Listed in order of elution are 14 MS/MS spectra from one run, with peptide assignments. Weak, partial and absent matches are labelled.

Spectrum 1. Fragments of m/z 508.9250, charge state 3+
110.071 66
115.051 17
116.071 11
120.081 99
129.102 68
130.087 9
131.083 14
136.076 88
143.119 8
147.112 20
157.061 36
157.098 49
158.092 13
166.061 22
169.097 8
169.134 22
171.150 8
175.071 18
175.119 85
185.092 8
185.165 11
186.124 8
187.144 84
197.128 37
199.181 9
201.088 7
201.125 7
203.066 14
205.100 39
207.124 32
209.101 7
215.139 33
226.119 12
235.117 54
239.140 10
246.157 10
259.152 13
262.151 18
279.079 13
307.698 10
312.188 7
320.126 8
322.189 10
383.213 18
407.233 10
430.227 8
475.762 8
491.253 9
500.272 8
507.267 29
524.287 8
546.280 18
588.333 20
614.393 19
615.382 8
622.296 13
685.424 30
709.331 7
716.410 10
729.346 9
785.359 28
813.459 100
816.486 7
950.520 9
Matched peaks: y7+ 813.459, immonium F 120.081, y1+ 175.119, immonium H 110.071, a2+ 175.071, b2+ 203.066, y1-NH3+ 158.092, int GAP 226.119, y6+ 716.410, y7++ 407.233, y8+ 950.520, y9++ 524.287, y8++ 475.762, int DFG 320.126
Match: SDFGAPHPQVQSVR
Probability correct: 75%

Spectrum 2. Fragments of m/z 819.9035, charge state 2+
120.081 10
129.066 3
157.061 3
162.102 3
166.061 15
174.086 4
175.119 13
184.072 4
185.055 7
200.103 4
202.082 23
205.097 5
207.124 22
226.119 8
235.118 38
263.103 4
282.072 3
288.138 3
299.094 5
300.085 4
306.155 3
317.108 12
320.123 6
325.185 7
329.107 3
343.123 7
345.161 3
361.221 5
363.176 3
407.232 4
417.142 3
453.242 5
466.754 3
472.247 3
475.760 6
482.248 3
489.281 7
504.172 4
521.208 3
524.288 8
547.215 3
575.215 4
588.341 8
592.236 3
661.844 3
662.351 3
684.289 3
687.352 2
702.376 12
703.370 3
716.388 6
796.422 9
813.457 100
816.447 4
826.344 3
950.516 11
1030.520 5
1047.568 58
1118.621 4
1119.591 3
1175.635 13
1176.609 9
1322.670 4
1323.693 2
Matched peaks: y7+ 813.457, y9+ 1047.568, int PH 235.118, b2+ 202.082, int PH-CO 207.124, y11+ 1175.635, y1+ 175.119, b3+ 317.108, y8+ 950.516, immonium F 120.081, y7-NH3+ 796.422, y5+ 588.341, int PQ 226.119, y9++ 524.288, y4+ 489.281, b2-NH3+ 185.055, int PQV 325.185, int DFG 320.123, y8++ 475.760, int PQVQ 453.242, y3+ 361.221, int FG 205.097, b3-H2O+ 299.094, y10+ 1118.621, b5-NH3+ 504.172, a2+ 174.086, b2-H2O+ 184.072, b3-NH3+ 300.085, int DF 263.103, y7++ 407.232, b6-NH3+ 575.215, y12++ iso1 662.351, y8-H2O++ 466.754, y12++ 661.844, int APH 306.155, int HPQ 363.176, b6+ 592.236, y4-NH3+ 472.247, b8+ 826.344, int GA 129.066, int PHPQVQ 687.352
Match: NSDFGAPHPQVQSVR
Probability correct: 99%
Modifications: none; Bond coverage: 11 of 14; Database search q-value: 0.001; Protein match: Beta-crystallin B2 (Crybb2, P62696); Protein positions: 174-188; Species: Mus musculus; Stretches of unproven order: N1-S2, P9-Q10, S13-V14

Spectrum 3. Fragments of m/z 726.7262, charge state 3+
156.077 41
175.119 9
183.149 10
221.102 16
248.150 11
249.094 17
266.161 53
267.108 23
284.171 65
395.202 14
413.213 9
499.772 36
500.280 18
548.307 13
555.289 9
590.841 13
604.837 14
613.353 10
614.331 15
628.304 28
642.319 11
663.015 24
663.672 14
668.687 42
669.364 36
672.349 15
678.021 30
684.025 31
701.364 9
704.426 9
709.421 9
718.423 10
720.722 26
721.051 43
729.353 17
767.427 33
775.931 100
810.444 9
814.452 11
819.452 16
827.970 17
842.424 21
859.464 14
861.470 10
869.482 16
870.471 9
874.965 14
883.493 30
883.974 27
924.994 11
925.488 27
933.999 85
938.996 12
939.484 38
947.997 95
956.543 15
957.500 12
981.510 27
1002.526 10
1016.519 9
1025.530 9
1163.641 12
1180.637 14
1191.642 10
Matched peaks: b14++ 775.931, b17++ 947.997, y2+ 284.171, y2-H2O+ 266.161, prec-NH3+++ 721.051, b17-NH3++ 939.484, b9++ 499.772, b14-NH3++ 767.427, y5+ 628.304, b9-NH3+ 981.510, prec-H2O+++ 720.722, int EH 267.108, b7+ 729.353, b15++ 819.452, b11++ 604.837, b16-NH3++ 874.965, y3-H2O+ 395.202, y10+ 1180.637, b17-H2O++ 938.996, b6+ 642.319, b11-NH3+ 1191.642, y18-H2O++ 1002.526, b13++ 718.423, b5+ 555.289, b18++ 1016.519, b15-H2O++ 810.444, b13-H2O++ 709.421, y3+ 413.213
Match: RTD[Dehydrated]SLSSLRPIKVDSQEHK
Probability correct: 40%
Close rivals: RT[Dehydrated]DSLSSLRPIKVDSQEHK, probability 25%; RTDS[Dehydrated]LSSLRPIKVDSQEHK, probability 15%

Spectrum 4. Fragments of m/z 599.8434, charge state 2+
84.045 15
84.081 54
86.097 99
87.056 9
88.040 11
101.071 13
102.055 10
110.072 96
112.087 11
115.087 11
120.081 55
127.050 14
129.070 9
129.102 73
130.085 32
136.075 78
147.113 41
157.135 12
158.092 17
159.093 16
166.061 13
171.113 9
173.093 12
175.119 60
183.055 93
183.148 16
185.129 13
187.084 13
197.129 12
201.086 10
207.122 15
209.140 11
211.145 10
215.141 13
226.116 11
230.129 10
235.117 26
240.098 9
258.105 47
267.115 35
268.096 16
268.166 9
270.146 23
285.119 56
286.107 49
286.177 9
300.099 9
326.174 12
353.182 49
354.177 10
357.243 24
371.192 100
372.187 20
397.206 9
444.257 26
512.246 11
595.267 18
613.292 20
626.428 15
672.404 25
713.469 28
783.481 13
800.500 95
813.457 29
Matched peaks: immonium L/I 86.097, y7+ 800.500, y1-H2O+ 129.102, immonium K-NH3 84.081, b3+ 286.107, a3+ 258.105, y1+ 147.113, y1-NH3+ 130.085, y6+ 713.469, int SSLR 444.257, y3+ 357.243, b3-H2O+ 268.096, y5+ 626.428, y7-NH3+ 783.481, immonium R-NH3 112.087
Match: TD[Dehydrated]SLSSLRPIK
Probability correct: 45%
Close rivals: T[Dehydrated]DSLSSLRPIK, probability 25%; TDS[Dehydrated]LSSLRPIK, probability 15%
Protein match: Beta-crystallin B2 (Crybb2, P62696); Protein positions: 91-101; Species: Mus musculus

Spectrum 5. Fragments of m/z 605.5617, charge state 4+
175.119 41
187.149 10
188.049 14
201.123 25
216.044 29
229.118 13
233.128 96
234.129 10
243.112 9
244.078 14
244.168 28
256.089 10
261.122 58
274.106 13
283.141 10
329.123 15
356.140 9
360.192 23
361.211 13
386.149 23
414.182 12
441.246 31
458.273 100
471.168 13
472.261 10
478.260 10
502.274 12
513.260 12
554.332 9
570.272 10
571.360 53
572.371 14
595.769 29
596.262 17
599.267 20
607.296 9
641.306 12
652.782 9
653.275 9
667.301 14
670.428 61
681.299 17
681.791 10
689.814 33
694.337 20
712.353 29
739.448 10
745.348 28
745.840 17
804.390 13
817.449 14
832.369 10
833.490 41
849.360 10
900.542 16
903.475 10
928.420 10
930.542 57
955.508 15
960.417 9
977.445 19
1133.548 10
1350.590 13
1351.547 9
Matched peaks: nothing assigned
Match: no confident match

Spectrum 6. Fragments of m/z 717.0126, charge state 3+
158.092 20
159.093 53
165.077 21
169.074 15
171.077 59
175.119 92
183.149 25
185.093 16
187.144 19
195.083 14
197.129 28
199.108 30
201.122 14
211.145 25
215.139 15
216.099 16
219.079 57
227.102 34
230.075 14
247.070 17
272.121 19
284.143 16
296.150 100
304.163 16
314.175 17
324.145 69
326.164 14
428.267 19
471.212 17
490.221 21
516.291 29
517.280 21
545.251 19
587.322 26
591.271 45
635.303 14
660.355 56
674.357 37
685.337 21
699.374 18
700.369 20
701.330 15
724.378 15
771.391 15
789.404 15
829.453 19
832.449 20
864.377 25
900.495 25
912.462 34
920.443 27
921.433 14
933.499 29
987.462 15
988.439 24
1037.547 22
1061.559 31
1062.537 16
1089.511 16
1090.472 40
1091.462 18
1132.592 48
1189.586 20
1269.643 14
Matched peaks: a2+ 296.150, y1+ 175.119, b2+ 324.145, immonium W 159.093, y10+ 1132.592, y9+ 1061.559, y8+ 933.499, y7+ 832.449, y1-NH3+ 158.092, y11+ 1269.643
Match: HWPEWGSHAQTSQIQ[Deamidated]SIR
Probability correct: 45%
Close rivals: HWPEWGSHAQTSQ[Deamidated]IQSIR, probability 40%

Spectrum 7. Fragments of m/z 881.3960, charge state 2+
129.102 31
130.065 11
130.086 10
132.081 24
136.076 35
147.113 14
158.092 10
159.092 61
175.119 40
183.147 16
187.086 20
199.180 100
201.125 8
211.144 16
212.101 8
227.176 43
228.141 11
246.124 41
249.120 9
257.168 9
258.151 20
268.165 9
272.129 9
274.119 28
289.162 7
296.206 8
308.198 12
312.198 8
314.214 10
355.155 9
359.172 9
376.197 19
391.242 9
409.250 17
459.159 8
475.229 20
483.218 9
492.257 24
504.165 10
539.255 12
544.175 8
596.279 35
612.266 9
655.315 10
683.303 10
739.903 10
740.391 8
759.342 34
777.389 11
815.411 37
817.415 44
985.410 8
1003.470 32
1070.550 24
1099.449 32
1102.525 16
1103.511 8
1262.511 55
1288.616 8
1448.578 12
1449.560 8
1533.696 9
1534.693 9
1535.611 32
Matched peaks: a2+ 199.180, immonium W 159.092, y10+ 1262.511, b2+ 227.176, int SW-CO 246.124, y1+ 175.119, immonium Y 136.076, y5+ 596.279, y6+ 759.342, b8+ 1003.470, y12+ 1535.611, y9+ 1099.449, int SW 274.119, y3+ 376.197, y4+ 539.255, y11+ 1448.578, y1-NH3+ 158.092, y3-NH3+ 359.172, y8-NH3+ 985.410, int IS 201.125, y2+ 289.162
Match: LISWYD[Dehydrated]NEYGYSNR
Probability correct: 80%
Close rivals: LISWYDNE[Dehydrated]YGYSNR, probability 10%

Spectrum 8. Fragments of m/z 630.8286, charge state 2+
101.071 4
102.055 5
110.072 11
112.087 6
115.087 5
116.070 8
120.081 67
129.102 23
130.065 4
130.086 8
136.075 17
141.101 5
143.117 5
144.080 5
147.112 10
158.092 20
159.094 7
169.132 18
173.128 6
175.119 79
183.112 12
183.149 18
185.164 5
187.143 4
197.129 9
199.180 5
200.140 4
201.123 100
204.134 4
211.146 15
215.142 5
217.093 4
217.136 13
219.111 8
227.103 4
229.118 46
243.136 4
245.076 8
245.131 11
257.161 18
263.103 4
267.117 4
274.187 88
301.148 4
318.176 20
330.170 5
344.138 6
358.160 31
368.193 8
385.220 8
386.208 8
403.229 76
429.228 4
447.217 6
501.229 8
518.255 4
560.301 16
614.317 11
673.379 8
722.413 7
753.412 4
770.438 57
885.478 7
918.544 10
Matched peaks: a2+ 201.123, y1+ 175.119, immonium F 120.081, y6+ 770.438, b2+ 229.118, y1-NH3+ 158.092, y2+ 318.176, int PI-CO 183.149, y4+ 560.301, int PI 211.146, y5+ 673.379, y3+ 447.217, immonium R-NH3 112.087, immonium E 102.055, int FD 263.103, y2-NH3+ 301.148, y6-NH3+ 753.412
Match: DLFDPIIEE[Methyl]R
Probability correct: 90%
Modifications: methylation on E9; Bond coverage: 7 of 9; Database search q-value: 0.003; Protein match: Creatine kinase B-type (Ckb, Q04447); Protein positions: 87-96; Species: Mus musculus; Stretches of unproven order: D1-L2, F3-D4

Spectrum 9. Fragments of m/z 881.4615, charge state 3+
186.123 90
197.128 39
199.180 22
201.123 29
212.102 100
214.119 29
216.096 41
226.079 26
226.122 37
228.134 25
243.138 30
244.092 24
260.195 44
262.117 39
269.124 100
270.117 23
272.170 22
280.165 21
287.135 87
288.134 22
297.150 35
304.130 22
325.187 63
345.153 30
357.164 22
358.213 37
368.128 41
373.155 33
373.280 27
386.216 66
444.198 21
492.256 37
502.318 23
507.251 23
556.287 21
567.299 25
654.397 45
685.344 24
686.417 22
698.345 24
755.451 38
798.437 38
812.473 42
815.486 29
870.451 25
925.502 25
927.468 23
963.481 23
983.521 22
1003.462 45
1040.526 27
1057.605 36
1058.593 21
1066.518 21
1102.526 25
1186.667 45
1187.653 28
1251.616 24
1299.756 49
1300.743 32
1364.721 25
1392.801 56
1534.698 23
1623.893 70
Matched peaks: b3-H2O+ 269.124, b3+ 287.135, int PNI 325.187, y11+ 1299.756, y10+ 1186.667, y2+ 260.195, y14++ 812.473, int GGF 262.117, y9+ 1057.605, y7+ 815.486, y3+ 373.280, int EGG 244.092, y4+ 502.318
Match: ATNVGDEGGFAPNILENKEALELLK
Probability correct: 90%
Modifications: none; Bond coverage: 9 of 24; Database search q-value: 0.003; Protein match: Alpha-enolase (Eno1, P17182); Protein positions: 204-228; Species: Mus musculus; Stretches of unproven order: A1-N3, V4-A11, P12-I14, N17-K18, E19-L21, L24-K25

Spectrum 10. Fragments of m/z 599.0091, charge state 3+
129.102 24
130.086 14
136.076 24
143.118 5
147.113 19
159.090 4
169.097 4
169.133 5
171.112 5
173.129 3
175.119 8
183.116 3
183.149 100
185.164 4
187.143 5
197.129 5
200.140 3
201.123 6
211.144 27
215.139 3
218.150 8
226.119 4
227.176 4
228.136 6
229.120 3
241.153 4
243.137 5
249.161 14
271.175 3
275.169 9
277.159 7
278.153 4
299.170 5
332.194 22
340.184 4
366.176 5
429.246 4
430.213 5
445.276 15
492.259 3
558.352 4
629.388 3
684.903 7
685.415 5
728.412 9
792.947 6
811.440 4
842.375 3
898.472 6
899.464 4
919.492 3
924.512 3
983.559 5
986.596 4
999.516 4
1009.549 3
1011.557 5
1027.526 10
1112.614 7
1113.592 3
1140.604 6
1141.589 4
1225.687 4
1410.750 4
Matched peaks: a2+ 183.149, b2+ 211.144, y1-H2O+ 129.102, y4+ 332.194, y1+ 147.113, y5+ 445.276, y1-NH3+ 130.086, y14++ 728.412, y3+ 275.169, y2+ 218.150, y13++ 684.903, y15++ 792.947, y2-NH3+ 201.123, int LG-CO 143.118, int LGGA 299.170, int LG 171.112, int PFLA 429.246, b3+ 340.184, y6+ 558.352, y10+ 986.596, int IL 227.176, y2-H2O+ 200.140, y6-NH3++ 271.175, y7+ 629.388
Match: [Delta:H(2)C(2)]-ALESPERPFLAILGGAK
Probability correct: 90%
Modifications: an acetaldehyde adduct on the N-terminus; Bond coverage: 11 of 16; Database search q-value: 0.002; Protein match: Phosphoglycerate kinase 1 (Pgk1, P09411); Protein positions: 200-216; Species: Mus musculus; Stretches of unproven order: A1-L2, P5-R7, P8-L10

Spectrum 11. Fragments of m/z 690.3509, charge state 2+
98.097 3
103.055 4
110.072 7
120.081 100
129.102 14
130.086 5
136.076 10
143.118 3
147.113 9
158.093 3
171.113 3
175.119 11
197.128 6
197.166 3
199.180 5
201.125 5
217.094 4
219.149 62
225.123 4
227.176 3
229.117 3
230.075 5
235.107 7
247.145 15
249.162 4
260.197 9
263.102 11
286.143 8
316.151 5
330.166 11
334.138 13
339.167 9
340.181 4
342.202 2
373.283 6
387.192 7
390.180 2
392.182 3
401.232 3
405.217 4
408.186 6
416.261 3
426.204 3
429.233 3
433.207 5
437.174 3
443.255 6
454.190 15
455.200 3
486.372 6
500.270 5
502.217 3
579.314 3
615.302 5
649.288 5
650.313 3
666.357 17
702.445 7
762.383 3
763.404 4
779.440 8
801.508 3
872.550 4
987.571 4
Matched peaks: immonium F 120.081, y5+ 666.357, b4+ 454.190, y1+ 175.119, immonium Y 136.076, b3+ 339.167, y6+ 779.440, a2+ 197.128, b2+ 225.123, y3+ 416.261, y1-NH3+ 158.093
Match: [Glu->pyro-Glu]-ELNDFISYLQR
Probability correct: 75%

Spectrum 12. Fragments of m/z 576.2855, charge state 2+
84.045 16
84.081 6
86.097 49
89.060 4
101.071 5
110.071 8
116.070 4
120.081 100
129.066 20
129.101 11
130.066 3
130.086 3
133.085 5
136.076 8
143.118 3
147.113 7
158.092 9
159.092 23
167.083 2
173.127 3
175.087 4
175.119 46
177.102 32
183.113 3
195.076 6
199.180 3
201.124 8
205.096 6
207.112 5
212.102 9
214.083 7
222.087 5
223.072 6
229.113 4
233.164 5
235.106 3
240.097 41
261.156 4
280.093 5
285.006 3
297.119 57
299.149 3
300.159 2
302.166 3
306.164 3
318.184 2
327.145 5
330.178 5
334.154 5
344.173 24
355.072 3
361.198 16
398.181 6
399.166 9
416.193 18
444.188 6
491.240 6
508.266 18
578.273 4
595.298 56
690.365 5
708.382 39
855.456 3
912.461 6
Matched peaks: immonium F 120.081, b3+ 297.119, y4+ 595.298, immonium L/I 86.097, y1+ 175.119, b2+ 240.097, y5+ 708.382, int GF-CO 177.102, y2-NH3+ 344.173, immonium W 159.092, y3+ 508.266, a4+ 416.193, a1+ 84.045, y2+ 361.198, y1-NH3+ 158.092, a2+ 212.102, int LS 201.124, b2-NH3+ 223.072, int GF 205.096, b4+ 444.188, y3-NH3+ 491.240, b2-H2O+ 222.087, y5-H2O+ 690.365, int FW 334.154, immonium Q 101.071, b3-NH3+ 280.093, int SF-CO 207.112, y4-NH3+ 578.273, int SF 235.106, y6+ 855.456, int LS-H2O 183.113, int LS-CO 173.127
Match: [Glu->pyro-Glu]-EQGFLSFWR
Probability correct: 75%

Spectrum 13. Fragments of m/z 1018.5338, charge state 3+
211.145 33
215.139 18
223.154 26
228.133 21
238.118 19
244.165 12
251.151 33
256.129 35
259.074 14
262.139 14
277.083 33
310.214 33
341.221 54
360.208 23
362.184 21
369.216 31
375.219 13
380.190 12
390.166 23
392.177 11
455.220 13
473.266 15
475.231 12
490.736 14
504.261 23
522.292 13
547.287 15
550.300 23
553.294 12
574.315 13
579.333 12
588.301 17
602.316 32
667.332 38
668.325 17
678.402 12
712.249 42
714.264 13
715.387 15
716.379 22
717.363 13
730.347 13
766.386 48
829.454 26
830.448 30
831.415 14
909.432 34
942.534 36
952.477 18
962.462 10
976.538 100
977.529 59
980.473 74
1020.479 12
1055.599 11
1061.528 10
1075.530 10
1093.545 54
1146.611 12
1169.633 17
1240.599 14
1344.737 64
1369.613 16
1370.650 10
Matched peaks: y8+ 976.538, b9+ 980.473, y12+ 1344.737, b10+ 1093.545, int LNL 341.221, b7+ 766.386, y5+ 667.332, int PTG 256.129, b8+ 909.432, int PIV 310.214, b2+ 251.151, int LP 211.145, int PIVYE 602.316, int LPTG 369.216, a2+ 223.154, b5+ 550.300, y4+ 504.261, b3-H2O+ 362.184, int LN 228.133, int PTG-H2O 238.118, a9+ 952.477, b12+ 1369.613, b10++ 547.287, y2+ 262.139, b9++ 490.736, b11+ 1240.599, b8++ 455.220, y3+ 375.219, b3+ 380.190, b9-H2O+ 962.462, b10-H2O+ 1075.530
Match: HLEGLSEE[Methyl]AIM[Oxidation]ELNLPTGIPIVYELDK
Probability correct: 45%
Close rivals: HLEGLSE[Methyl]EAIM[Oxidation]ELNLPTGIPIVYELDK, probability 45%
Protein match: Phosphoglycerate mutase 1 (Pgam1, Q9DBJ1); Protein positions: 196-222; Species: Mus musculus

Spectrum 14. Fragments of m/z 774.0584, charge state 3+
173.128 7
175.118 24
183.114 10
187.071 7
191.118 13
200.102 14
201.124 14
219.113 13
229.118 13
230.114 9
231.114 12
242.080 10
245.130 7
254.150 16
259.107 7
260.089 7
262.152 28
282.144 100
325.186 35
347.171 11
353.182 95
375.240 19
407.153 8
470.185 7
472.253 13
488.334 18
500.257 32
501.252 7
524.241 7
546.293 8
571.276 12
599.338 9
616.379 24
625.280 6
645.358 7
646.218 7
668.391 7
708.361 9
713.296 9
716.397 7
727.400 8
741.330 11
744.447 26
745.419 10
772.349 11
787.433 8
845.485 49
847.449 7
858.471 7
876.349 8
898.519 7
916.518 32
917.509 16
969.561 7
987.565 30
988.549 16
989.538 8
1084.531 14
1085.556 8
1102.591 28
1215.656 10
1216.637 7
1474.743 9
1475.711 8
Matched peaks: b3+ 282.144, b4+ 353.182, y7+ 845.485, a4+ 325.186, b5+ 500.257, y8+ 916.518, y9+ 987.565, y10+ 1102.591, y2+ 262.152, y6+ 744.447, y5+ 616.379, y1+ 175.118, y3+ 375.240, a3+ 254.150, int LS 201.124, int AQ 200.102, int DL 229.118, a5+ 472.253, int AF 219.113, int AF-CO 191.118, int FAQ 347.171, int GSD-H2O 242.080, y11+ 1215.656, a2+ 183.114, y14+ 1474.743, int TQ 230.114, y11-H2O++ 599.338, y6-NH3+ 727.400, y10-NH3+ 1085.556, int DA 187.071, y8-H2O+ 898.519, y9-H2O+ 969.561, int LS-CO 173.128, int GSD 260.089
Match: [Glu->pyro-Glu]-EVAAFAQFGSDLDAATQQLLSR
Probability correct: 65%

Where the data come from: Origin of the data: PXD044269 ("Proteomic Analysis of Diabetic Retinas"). This one is from Mus musculus. The sample: strain: C57BL/6J; material: retina; extract: global proteome (no glycan enrichment). The sample was digested using trypsin. Instrument used: LTQ Orbitrap Velos. Fragmentation used: HCD.